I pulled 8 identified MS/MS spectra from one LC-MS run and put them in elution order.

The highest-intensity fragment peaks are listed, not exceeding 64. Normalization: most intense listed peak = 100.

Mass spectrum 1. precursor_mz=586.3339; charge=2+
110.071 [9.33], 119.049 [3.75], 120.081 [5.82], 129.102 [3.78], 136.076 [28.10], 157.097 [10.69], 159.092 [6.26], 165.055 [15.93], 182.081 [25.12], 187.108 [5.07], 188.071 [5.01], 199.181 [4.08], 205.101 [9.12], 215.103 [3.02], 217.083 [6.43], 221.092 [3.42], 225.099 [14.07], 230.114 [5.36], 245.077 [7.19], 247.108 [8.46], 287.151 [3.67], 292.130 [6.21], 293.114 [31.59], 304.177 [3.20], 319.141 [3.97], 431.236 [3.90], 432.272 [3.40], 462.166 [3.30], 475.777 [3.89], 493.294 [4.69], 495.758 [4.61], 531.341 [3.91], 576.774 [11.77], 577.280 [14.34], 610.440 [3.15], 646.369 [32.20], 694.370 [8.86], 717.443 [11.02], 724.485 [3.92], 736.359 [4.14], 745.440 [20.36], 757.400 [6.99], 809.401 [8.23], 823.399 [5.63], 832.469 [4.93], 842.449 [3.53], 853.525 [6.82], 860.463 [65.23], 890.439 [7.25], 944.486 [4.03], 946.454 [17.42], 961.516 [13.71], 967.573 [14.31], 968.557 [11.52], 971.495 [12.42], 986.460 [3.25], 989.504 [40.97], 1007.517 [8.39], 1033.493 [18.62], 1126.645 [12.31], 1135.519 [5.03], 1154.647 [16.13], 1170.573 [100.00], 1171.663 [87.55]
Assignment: LIRKVNENW
P(correct): 0.90
Mods: none
Theoretical neutral mass: 1170.6509 Da
Residues whose order the peaks leave open: L1-V5
Assignments:
110.071 [9.33] (?), 119.049 [3.75] (?), 120.081 [5.82] (?), 129.102 [3.78] (?), 136.076 [28.10] (?), 157.097 [10.69] (?), 159.092 [6.26] (immonium W), 165.055 [15.93] (?), 182.081 [25.12] (?), 187.108 [5.07] (?), 188.071 [5.01] (?), 199.181 [4.08] (a2), 205.101 [9.12] (y1), 215.103 [3.02] (?), 217.083 [6.43] (?), 221.092 [3.42] (?), 225.099 [14.07] (?), 230.114 [5.36] (?), 245.077 [7.19] (?), 247.108 [8.46] (?), 287.151 [3.67] (?), 292.130 [6.21] (?), 293.114 [31.59] (?), 304.177 [3.20] (?), 319.141 [3.97] (y2), 431.236 [3.90] (?), 432.272 [3.40] (?), 462.166 [3.30] (?), 475.777 [3.89] (b8-NH3^2), 493.294 [4.69] (?), 495.758 [4.61] (?), 531.341 [3.91] (?), 576.774 [11.77] (?), 577.280 [14.34] (?), 610.440 [3.15] (b5), 646.369 [32.20] (?), 694.370 [8.86] (?), 717.443 [11.02] (?), 724.485 [3.92] (b6), 736.359 [4.14] (?), 745.440 [20.36] (?), 757.400 [6.99] (?), 809.401 [8.23] (?), 823.399 [5.63] (?), 832.469 [4.93] (?), 842.449 [3.53] (?), 853.525 [6.82] (b7), 860.463 [65.23] (?), 890.439 [7.25] (?), 944.486 [4.03] (?), 946.454 [17.42] (?), 961.516 [13.71] (?), 967.573 [14.31] (b8), 968.557 [11.52] (?), 971.495 [12.42] (?), 986.460 [3.25] (?), 989.504 [40.97] (?), 1007.517 [8.39] (?), 1033.493 [18.62] (?), 1126.645 [12.31] (?), 1135.519 [5.03] (?), 1154.647 [16.13] (?), 1170.573 [100.00] (?), 1171.663 [87.55] (precursor)
Probably mixed in: FRKVDVDEY [z=2] - 182.08 -> y1, 304.18 -> b2, 432.27 -> b3, 531.34 -> b4, 646.37 -> b5, 745.44 -> b6, 860.46 -> b7, 989.50 -> b8

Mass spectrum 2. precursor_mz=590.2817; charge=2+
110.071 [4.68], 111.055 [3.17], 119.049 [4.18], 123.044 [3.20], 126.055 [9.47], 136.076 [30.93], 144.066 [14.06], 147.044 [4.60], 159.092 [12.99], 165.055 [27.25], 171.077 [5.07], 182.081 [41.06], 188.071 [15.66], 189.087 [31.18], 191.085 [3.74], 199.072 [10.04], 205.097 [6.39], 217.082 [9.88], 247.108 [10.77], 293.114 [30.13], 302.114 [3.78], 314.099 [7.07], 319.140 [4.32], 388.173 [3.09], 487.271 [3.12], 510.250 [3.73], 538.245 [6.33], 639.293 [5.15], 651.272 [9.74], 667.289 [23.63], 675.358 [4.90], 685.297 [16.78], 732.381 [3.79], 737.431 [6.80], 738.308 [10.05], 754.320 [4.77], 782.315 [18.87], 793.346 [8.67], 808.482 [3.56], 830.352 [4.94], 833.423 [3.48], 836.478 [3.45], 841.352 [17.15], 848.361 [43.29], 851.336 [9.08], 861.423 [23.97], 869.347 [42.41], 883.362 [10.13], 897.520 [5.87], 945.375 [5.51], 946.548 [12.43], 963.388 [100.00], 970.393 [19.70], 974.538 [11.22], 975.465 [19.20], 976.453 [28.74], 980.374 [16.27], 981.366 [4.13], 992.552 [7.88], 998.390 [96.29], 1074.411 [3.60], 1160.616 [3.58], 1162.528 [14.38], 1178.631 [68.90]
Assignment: AVRAYNGENW
P(correct): 0.90
Mods: none
Theoretical neutral mass: 1178.5469 Da
Residues whose order the peaks leave open: A1-A4, Y5-N6
Assignments:
110.071 [4.68] (?), 111.055 [3.17] (?), 119.049 [4.18] (?), 123.044 [3.20] (?), 126.055 [9.47] (?), 136.076 [30.93] (immonium Y), 144.066 [14.06] (?), 147.044 [4.60] (?), 159.092 [12.99] (immonium W), 165.055 [27.25] (?), 171.077 [5.07] (?), 182.081 [41.06] (?), 188.071 [15.66] (?), 189.087 [31.18] (?), 191.085 [3.74] (?), 199.072 [10.04] (?), 205.097 [6.39] (y1), 217.082 [9.88] (?), 247.108 [10.77] (?), 293.114 [30.13] (?), 302.114 [3.78] (y2-NH3), 314.099 [7.07] (?), 319.140 [4.32] (y2), 388.173 [3.09] (?), 487.271 [3.12] (?), 510.250 [3.73] (?), 538.245 [6.33] (?), 639.293 [5.15] (?), 651.272 [9.74] (?), 667.289 [23.63] (?), 675.358 [4.90] (b6), 685.297 [16.78] (?), 732.381 [3.79] (b7), 737.431 [6.80] (?), 738.308 [10.05] (?), 754.320 [4.77] (?), 782.315 [18.87] (y6), 793.346 [8.67] (?), 808.482 [3.56] (?), 830.352 [4.94] (?), 833.423 [3.48] (a8), 836.478 [3.45] (?), 841.352 [17.15] (?), 848.361 [43.29] (?), 851.336 [9.08] (?), 861.423 [23.97] (b8), 869.347 [42.41] (?), 883.362 [10.13] (?), 897.520 [5.87] (?), 945.375 [5.51] (?), 946.548 [12.43] (?), 963.388 [100.00] (?), 970.393 [19.70] (?), 974.538 [11.22] (?), 975.465 [19.20] (b9), 976.453 [28.74] (?), 980.374 [16.27] (?), 981.366 [4.13] (?), 992.552 [7.88] (?), 998.390 [96.29] (?), 1074.411 [3.60] (?), 1160.616 [3.58] (?), 1162.528 [14.38] (?), 1178.631 [68.90] (?)
Probably mixed in: DTDYRSMEY [z=2] - 182.08 -> y1, 217.08 -> b2, 651.27 -> b5, 685.30 -> y5, 738.31 -> b6, 848.36 -> y6, 869.35 -> b7, 963.39 -> y7, 998.39 -> b8

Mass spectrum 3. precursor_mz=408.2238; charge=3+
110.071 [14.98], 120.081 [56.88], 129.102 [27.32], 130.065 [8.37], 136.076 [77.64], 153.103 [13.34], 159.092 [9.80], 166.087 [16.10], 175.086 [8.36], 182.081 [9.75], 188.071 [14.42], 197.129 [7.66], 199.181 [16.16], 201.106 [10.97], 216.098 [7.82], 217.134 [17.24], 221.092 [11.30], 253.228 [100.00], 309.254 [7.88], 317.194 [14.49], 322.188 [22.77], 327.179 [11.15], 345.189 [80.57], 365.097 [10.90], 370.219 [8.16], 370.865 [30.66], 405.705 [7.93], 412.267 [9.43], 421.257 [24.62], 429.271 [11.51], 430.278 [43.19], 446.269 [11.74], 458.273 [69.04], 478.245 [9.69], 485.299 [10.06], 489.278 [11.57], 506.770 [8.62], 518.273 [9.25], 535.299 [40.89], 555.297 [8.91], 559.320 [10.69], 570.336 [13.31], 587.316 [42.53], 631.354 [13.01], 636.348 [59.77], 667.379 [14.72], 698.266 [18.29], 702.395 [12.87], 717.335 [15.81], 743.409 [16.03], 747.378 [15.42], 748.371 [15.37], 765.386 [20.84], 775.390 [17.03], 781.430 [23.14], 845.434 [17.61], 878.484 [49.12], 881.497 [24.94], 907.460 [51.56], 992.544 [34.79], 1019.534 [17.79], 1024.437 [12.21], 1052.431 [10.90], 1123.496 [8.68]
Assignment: RTSIETNVRF
P(correct): 0.99
Mods: none
Theoretical neutral mass: 1221.6466 Da
Residues whose order the peaks leave open: R1-S3
Assignments:
110.071 [14.98] (?), 120.081 [56.88] (immonium F), 129.102 [27.32] (?), 130.065 [8.37] (?), 136.076 [77.64] (?), 153.103 [13.34] (?), 159.092 [9.80] (?), 166.087 [16.10] (y1), 175.086 [8.36] (?), 182.081 [9.75] (?), 188.071 [14.42] (?), 197.129 [7.66] (?), 199.181 [16.16] (?), 201.106 [10.97] (?), 216.098 [7.82] (?), 217.134 [17.24] (?), 221.092 [11.30] (?), 253.228 [100.00] (?), 309.254 [7.88] (?), 317.194 [14.49] (a3), 322.188 [22.77] (y2), 327.179 [11.15] (b3-H2O), 345.189 [80.57] (b3), 365.097 [10.90] (?), 370.219 [8.16] (internal NVR), 370.865 [30.66] (?), 405.705 [7.93] (?), 412.267 [9.43] (?), 421.257 [24.62] (y3), 429.271 [11.51] (?), 430.278 [43.19] (a4), 446.269 [11.74] (?), 458.273 [69.04] (b4), 478.245 [9.69] (?), 485.299 [10.06] (?), 489.278 [11.57] (?), 506.770 [8.62] (?), 518.273 [9.25] (y4-NH3), 535.299 [40.89] (y4), 555.297 [8.91] (?), 559.320 [10.69] (a5), 570.336 [13.31] (?), 587.316 [42.53] (b5), 631.354 [13.01] (?), 636.348 [59.77] (y5), 667.379 [14.72] (?), 698.266 [18.29] (?), 702.395 [12.87] (?), 717.335 [15.81] (?), 743.409 [16.03] (?), 747.378 [15.42] (y6-H2O), 748.371 [15.37] (y6-NH3), 765.386 [20.84] (y6), 775.390 [17.03] (?), 781.430 [23.14] (?), 845.434 [17.61] (?), 878.484 [49.12] (?), 881.497 [24.94] (?), 907.460 [51.56] (?), 992.544 [34.79] (?), 1019.534 [17.79] (?), 1024.437 [12.21] (?), 1052.431 [10.90] (?), 1123.496 [8.68] (?)

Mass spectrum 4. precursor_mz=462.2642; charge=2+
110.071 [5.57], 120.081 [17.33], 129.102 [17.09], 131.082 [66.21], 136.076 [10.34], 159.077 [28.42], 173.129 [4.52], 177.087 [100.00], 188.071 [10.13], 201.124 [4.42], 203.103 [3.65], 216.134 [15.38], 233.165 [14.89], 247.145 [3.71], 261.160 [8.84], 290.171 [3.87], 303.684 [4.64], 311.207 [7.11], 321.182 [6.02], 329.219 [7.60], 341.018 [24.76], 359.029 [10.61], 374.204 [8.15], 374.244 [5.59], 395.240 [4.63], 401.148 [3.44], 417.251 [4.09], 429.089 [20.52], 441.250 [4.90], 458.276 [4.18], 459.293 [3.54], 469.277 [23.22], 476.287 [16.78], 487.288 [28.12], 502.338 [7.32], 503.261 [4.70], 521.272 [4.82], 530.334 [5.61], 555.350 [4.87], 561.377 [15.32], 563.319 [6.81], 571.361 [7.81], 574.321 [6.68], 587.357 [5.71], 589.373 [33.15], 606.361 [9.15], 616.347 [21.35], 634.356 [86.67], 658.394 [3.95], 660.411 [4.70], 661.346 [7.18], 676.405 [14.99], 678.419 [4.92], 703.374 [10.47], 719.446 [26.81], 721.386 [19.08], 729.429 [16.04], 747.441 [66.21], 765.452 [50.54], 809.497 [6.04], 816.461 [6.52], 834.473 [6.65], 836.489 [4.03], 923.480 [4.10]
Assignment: SASKIFISA
P(correct): 0.99
Mods: none
Theoretical neutral mass: 922.5124 Da
Residues whose order the peaks leave open: none
Assignments:
110.071 [5.57] (?), 120.081 [17.33] (immonium F), 129.102 [17.09] (?), 131.082 [66.21] (a2), 136.076 [10.34] (?), 159.077 [28.42] (b2), 173.129 [4.52] (internal IS-CO), 177.087 [100.00] (y2), 188.071 [10.13] (?), 201.124 [4.42] (internal IS), 203.103 [3.65] (?), 216.134 [15.38] (internal SK), 233.165 [14.89] (internal IF-CO), 247.145 [3.71] (?), 261.160 [8.84] (internal IF), 290.171 [3.87] (y3), 303.684 [4.64] (?), 311.207 [7.11] (internal SKI-H2O), 321.182 [6.02] (?), 329.219 [7.60] (internal SKI), 341.018 [24.76] (?), 359.029 [10.61] (?), 374.204 [8.15] (b4), 374.244 [5.59] (internal IFI), 395.240 [4.63] (?), 401.148 [3.44] (?), 417.251 [4.09] (?), 429.089 [20.52] (?), 441.250 [4.90] (?), 458.276 [4.18] (?), 459.293 [3.54] (a5), 469.277 [23.22] (b5-H2O), 476.287 [16.78] (internal SKIF), 487.288 [28.12] (b5), 502.338 [7.32] (internal KIFI), 503.261 [4.70] (?), 521.272 [4.82] (?), 530.334 [5.61] (?), 555.350 [4.87] (?), 561.377 [15.32] (?), 563.319 [6.81] (?), 571.361 [7.81] (?), 574.321 [6.68] (?), 587.357 [5.71] (?), 589.373 [33.15] (?), 606.361 [9.15] (a6), 616.347 [21.35] (b6-H2O), 634.356 [86.67] (b6), 658.394 [3.95] (?), 660.411 [4.70] (y6-H2O), 661.346 [7.18] (?), 676.405 [14.99] (?), 678.419 [4.92] (y6), 703.374 [10.47] (?), 719.446 [26.81] (a7), 721.386 [19.08] (?), 729.429 [16.04] (b7-H2O), 747.441 [66.21] (b7), 765.452 [50.54] (y7), 809.497 [6.04] (?), 816.461 [6.52] (b8-H2O), 834.473 [6.65] (b8), 836.489 [4.03] (y8), 923.480 [4.10] (?)

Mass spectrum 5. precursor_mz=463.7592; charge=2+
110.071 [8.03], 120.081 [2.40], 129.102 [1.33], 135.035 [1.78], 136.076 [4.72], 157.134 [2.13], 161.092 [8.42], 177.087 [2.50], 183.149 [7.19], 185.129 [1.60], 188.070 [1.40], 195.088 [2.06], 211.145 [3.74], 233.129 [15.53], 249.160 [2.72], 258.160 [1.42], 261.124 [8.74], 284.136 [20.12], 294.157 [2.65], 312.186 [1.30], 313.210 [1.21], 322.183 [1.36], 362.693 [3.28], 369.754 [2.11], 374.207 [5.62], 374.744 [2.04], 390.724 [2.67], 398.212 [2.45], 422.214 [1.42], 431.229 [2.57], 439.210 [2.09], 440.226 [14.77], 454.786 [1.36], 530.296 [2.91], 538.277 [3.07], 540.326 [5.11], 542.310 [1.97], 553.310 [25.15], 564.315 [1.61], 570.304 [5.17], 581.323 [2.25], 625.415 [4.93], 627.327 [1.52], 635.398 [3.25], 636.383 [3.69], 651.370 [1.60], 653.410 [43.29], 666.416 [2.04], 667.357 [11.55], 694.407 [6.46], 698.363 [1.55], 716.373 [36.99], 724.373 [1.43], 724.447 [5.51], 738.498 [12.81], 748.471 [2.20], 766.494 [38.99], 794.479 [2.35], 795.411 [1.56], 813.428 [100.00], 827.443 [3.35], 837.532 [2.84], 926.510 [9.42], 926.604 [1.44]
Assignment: LPYLGVHGA
P(correct): 0.99
Mods: none
Theoretical neutral mass: 925.5022 Da
Residues whose order the peaks leave open: G5-V6, G8-A9
Assignments:
110.071 [8.03] (immonium H), 120.081 [2.40] (?), 129.102 [1.33] (?), 135.035 [1.78] (?), 136.076 [4.72] (immonium Y), 157.134 [2.13] (?), 161.092 [8.42] (?), 177.087 [2.50] (?), 183.149 [7.19] (a2), 185.129 [1.60] (?), 188.070 [1.40] (?), 195.088 [2.06] (internal HG), 211.145 [3.74] (b2), 233.129 [15.53] (internal PY-CO), 249.160 [2.72] (?), 258.160 [1.42] (?), 261.124 [8.74] (internal PY), 284.136 [20.12] (y3), 294.157 [2.65] (internal GVH), 312.186 [1.30] (?), 313.210 [1.21] (?), 322.183 [1.36] (?), 362.693 [3.28] (?), 369.754 [2.11] (?), 374.207 [5.62] (b3), 374.744 [2.04] (?), 390.724 [2.67] (b7^2), 398.212 [2.45] (?), 422.214 [1.42] (?), 431.229 [2.57] (internal PYLG), 439.210 [2.09] (?), 440.226 [14.77] (y5), 454.786 [1.36] (?), 530.296 [2.91] (internal PYLGV), 538.277 [3.07] (?), 540.326 [5.11] (?), 542.310 [1.97] (?), 553.310 [25.15] (y6), 564.315 [1.61] (?), 570.304 [5.17] (?), 581.323 [2.25] (?), 625.415 [4.93] (?), 627.327 [1.52] (?), 635.398 [3.25] (?), 636.383 [3.69] (?), 651.370 [1.60] (?), 653.410 [43.29] (?), 666.416 [2.04] (?), 667.357 [11.55] (internal PYLGVH), 694.407 [6.46] (?), 698.363 [1.55] (?), 716.373 [36.99] (y7), 724.373 [1.43] (?), 724.447 [5.51] (?), 738.498 [12.81] (?), 748.471 [2.20] (?), 766.494 [38.99] (?), 794.479 [2.35] (?), 795.411 [1.56] (?), 813.428 [100.00] (y8), 827.443 [3.35] (?), 837.532 [2.84] (?), 926.510 [9.42] (precursor), 926.604 [1.44] (?)

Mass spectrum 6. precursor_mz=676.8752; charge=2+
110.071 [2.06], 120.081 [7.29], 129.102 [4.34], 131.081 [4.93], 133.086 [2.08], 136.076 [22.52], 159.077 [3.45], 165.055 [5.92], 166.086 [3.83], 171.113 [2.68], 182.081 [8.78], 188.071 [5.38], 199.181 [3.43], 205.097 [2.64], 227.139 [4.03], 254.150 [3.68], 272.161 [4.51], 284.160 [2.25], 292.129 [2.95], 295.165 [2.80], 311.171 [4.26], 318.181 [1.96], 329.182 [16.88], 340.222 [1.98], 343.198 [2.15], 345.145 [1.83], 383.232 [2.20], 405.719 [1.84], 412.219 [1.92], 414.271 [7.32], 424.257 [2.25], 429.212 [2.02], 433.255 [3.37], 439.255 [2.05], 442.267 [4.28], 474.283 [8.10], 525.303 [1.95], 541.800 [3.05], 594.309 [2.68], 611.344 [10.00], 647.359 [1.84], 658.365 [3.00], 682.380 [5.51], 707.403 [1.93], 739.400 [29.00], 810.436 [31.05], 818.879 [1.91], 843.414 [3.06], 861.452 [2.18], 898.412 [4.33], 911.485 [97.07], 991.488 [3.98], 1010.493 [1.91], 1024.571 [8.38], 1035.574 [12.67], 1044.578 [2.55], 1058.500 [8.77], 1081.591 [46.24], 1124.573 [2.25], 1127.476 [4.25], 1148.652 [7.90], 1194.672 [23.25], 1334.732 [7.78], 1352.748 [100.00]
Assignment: SALGITAGAHRLW
P(correct): 0.90
Mods: none
Theoretical neutral mass: 1351.7361 Da
Residues whose order the peaks leave open: S1-A2
Assignments:
110.071 [2.06] (immonium H), 120.081 [7.29] (?), 129.102 [4.34] (?), 131.081 [4.93] (a2), 133.086 [2.08] (?), 136.076 [22.52] (?), 159.077 [3.45] (b2), 165.055 [5.92] (?), 166.086 [3.83] (?), 171.113 [2.68] (internal LG), 182.081 [8.78] (?), 188.071 [5.38] (?), 199.181 [3.43] (?), 205.097 [2.64] (y1), 227.139 [4.03] (?), 254.150 [3.68] (b3-H2O), 272.161 [4.51] (b3), 284.160 [2.25] (?), 292.129 [2.95] (?), 295.165 [2.80] (?), 311.171 [4.26] (b4-H2O), 318.181 [1.96] (y2), 329.182 [16.88] (b4), 340.222 [1.98] (?), 343.198 [2.15] (internal GITA), 345.145 [1.83] (?), 383.232 [2.20] (?), 405.719 [1.84] (y7^2), 412.219 [1.92] (?), 414.271 [7.32] (a5), 424.257 [2.25] (b5-H2O), 429.212 [2.02] (?), 433.255 [3.37] (?), 439.255 [2.05] (?), 442.267 [4.28] (b5), 474.283 [8.10] (y3), 525.303 [1.95] (b6-H2O), 541.800 [3.05] (?), 594.309 [2.68] (?), 611.344 [10.00] (y4), 647.359 [1.84] (?), 658.365 [3.00] (?), 682.380 [5.51] (y5), 707.403 [1.93] (?), 739.400 [29.00] (y6), 810.436 [31.05] (y7), 818.879 [1.91] (?), 843.414 [3.06] (?), 861.452 [2.18] (b10-H2O), 898.412 [4.33] (?), 911.485 [97.07] (y8), 991.488 [3.98] (?), 1010.493 [1.91] (?), 1024.571 [8.38] (y9), 1035.574 [12.67] (b11), 1044.578 [2.55] (?), 1058.500 [8.77] (?), 1081.591 [46.24] (y10), 1124.573 [2.25] (?), 1127.476 [4.25] (?), 1148.652 [7.90] (b12), 1194.672 [23.25] (y11), 1334.732 [7.78] (?), 1352.748 [100.00] (precursor)

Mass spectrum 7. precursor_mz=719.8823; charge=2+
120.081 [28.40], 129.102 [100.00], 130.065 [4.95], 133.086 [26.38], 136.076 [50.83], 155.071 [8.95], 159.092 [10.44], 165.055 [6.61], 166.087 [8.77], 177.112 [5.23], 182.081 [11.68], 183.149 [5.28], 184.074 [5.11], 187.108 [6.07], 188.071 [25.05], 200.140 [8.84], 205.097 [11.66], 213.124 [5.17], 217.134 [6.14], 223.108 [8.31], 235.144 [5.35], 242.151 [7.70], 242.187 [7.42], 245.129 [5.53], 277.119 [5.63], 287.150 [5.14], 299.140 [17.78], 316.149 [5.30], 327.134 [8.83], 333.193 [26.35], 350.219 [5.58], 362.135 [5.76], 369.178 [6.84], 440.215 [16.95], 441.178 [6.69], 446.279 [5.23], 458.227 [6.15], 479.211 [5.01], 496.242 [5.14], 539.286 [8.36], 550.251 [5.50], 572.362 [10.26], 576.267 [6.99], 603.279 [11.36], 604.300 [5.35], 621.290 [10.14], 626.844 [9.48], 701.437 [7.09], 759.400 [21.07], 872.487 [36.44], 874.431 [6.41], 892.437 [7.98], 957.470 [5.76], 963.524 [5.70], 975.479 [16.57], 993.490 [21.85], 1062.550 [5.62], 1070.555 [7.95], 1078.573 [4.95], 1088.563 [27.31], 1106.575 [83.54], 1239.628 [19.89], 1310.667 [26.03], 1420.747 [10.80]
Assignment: KAFEESLSTLKW
P(correct): 0.99
Mods: none
Theoretical neutral mass: 1437.7504 Da
Residues whose order the peaks leave open: F3-E4, E5-S8
Assignments:
120.081 [28.40] (immonium F), 129.102 [100.00] (?), 130.065 [4.95] (?), 133.086 [26.38] (?), 136.076 [50.83] (?), 155.071 [8.95] (?), 159.092 [10.44] (immonium W), 165.055 [6.61] (?), 166.087 [8.77] (?), 177.112 [5.23] (?), 182.081 [11.68] (?), 183.149 [5.28] (?), 184.074 [5.11] (?), 187.108 [6.07] (?), 188.071 [25.05] (?), 200.140 [8.84] (b2), 205.097 [11.66] (y1), 213.124 [5.17] (?), 217.134 [6.14] (?), 223.108 [8.31] (?), 235.144 [5.35] (?), 242.151 [7.70] (?), 242.187 [7.42] (?), 245.129 [5.53] (?), 277.119 [5.63] (?), 287.150 [5.14] (?), 299.140 [17.78] (?), 316.149 [5.30] (?), 327.134 [8.83] (?), 333.193 [26.35] (y2), 350.219 [5.58] (?), 362.135 [5.76] (?), 369.178 [6.84] (?), 440.215 [16.95] (?), 441.178 [6.69] (?), 446.279 [5.23] (y3), 458.227 [6.15] (?), 479.211 [5.01] (?), 496.242 [5.14] (?), 539.286 [8.36] (?), 550.251 [5.50] (?), 572.362 [10.26] (?), 576.267 [6.99] (?), 603.279 [11.36] (?), 604.300 [5.35] (?), 621.290 [10.14] (?), 626.844 [9.48] (?), 701.437 [7.09] (?), 759.400 [21.07] (?), 872.487 [36.44] (?), 874.431 [6.41] (b8-H2O), 892.437 [7.98] (b8), 957.470 [5.76] (?), 963.524 [5.70] (y8), 975.479 [16.57] (b9-H2O), 993.490 [21.85] (b9), 1062.550 [5.62] (?), 1070.555 [7.95] (?), 1078.573 [4.95] (a10), 1088.563 [27.31] (b10-H2O), 1106.575 [83.54] (b10), 1239.628 [19.89] (y10), 1310.667 [26.03] (y11), 1420.747 [10.80] (?)

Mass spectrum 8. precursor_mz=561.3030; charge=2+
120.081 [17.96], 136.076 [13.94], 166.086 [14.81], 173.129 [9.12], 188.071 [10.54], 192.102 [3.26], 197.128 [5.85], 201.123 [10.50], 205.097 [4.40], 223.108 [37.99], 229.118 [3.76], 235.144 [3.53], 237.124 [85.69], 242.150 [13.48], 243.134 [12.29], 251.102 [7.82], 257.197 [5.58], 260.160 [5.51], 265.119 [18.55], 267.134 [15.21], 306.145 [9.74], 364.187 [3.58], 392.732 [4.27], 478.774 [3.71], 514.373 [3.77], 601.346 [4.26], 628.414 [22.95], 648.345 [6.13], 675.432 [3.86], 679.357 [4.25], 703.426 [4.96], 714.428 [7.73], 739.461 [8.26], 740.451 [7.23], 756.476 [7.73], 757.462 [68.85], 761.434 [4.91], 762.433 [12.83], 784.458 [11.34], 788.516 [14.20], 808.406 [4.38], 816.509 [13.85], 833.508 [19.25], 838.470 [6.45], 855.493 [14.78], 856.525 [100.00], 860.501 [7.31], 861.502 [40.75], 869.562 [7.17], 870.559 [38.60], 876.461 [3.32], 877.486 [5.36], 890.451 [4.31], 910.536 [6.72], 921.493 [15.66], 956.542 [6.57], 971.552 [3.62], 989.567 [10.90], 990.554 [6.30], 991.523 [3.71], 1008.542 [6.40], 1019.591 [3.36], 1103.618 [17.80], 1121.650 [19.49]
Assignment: VTLEFAQKW
P(correct): 0.90
Mods: none
Theoretical neutral mass: 1120.5917 Da
Residues whose order the peaks leave open: V1-T2, F5-K8
Assignments:
120.081 [17.96] (immonium F), 136.076 [13.94] (?), 166.086 [14.81] (?), 173.129 [9.12] (a2), 188.071 [10.54] (?), 192.102 [3.26] (?), 197.128 [5.85] (?), 201.123 [10.50] (b2), 205.097 [4.40] (y1), 223.108 [37.99] (?), 229.118 [3.76] (?), 235.144 [3.53] (?), 237.124 [85.69] (?), 242.150 [13.48] (?), 243.134 [12.29] (?), 251.102 [7.82] (?), 257.197 [5.58] (?), 260.160 [5.51] (?), 265.119 [18.55] (?), 267.134 [15.21] (?), 306.145 [9.74] (?), 364.187 [3.58] (?), 392.732 [4.27] (?), 478.774 [3.71] (?), 514.373 [3.77] (?), 601.346 [4.26] (?), 628.414 [22.95] (?), 648.345 [6.13] (?), 675.432 [3.86] (?), 679.357 [4.25] (y5), 703.426 [4.96] (?), 714.428 [7.73] (?), 739.461 [8.26] (?), 740.451 [7.23] (?), 756.476 [7.73] (?), 757.462 [68.85] (?), 761.434 [4.91] (?), 762.433 [12.83] (?), 784.458 [11.34] (?), 788.516 [14.20] (?), 808.406 [4.38] (y6), 816.509 [13.85] (?), 833.508 [19.25] (?), 838.470 [6.45] (?), 855.493 [14.78] (?), 856.525 [100.00] (?), 860.501 [7.31] (?), 861.502 [40.75] (?), 869.562 [7.17] (?), 870.559 [38.60] (?), 876.461 [3.32] (?), 877.486 [5.36] (?), 890.451 [4.31] (?), 910.536 [6.72] (?), 921.493 [15.66] (y7), 956.542 [6.57] (?), 971.552 [3.62] (?), 989.567 [10.90] (?), 990.554 [6.30] (?), 991.523 [3.71] (?), 1008.542 [6.40] (?), 1019.591 [3.36] (?), 1103.618 [17.80] (?), 1121.650 [19.49] (?)
Probably mixed in: SYIQRLVQI [z=2] - 251.10 -> b2, 260.16 -> y2, 364.19 -> b3, 628.41 -> y5, 648.35 -> b5, 756.48 -> y6, 761.43 -> b6, 860.50 -> b7, 869.56 -> y7

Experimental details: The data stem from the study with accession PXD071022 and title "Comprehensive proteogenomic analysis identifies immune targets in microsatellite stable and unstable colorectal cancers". Source organism: Homo sapiens. Sample details: material: primary tumor tissue (colon); clinical group: colorectal adenocarcinoma; extract: HLA class I peptides (W6/32 immunoprecipitation). No protease was used to prepare these peptides. MS instrument: Orbitrap Ascend.